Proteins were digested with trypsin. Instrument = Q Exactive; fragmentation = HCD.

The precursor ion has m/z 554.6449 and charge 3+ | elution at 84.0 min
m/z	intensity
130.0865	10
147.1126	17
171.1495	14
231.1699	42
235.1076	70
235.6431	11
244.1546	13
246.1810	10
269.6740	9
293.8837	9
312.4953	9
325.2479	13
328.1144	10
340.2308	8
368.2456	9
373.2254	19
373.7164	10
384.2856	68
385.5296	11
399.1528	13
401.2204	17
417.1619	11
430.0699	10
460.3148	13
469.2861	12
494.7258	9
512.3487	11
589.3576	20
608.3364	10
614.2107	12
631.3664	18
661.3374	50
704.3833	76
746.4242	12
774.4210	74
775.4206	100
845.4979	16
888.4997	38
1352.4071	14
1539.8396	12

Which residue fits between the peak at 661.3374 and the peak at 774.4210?
Here the gap is 113.0836, a match for leucine or isoleucine (L/I) with its residue mass of 113.0841.

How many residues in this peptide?
14 residues in total.

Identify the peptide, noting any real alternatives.
1) [Acetyl]-MKVPYLLADETIVK 0.98

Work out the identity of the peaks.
{"130.09": "y1-17", "147.11": "y1", "246.18": "y2", "373.23": "a3", "401.22": "b3", "417.16": "internal ADET", "460.31": "y4", "589.36": "y5", "661.34": "b5", "704.38": "y6", "746.42": "a6", "774.42": "b6", "775.42": "y7", "888.50": "y8"}

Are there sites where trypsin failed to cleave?
Count: 1. Location: after K2.

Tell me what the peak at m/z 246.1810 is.
Identity of m/z 246.1810: y2 - the last 2 residues (VK), charge 1+.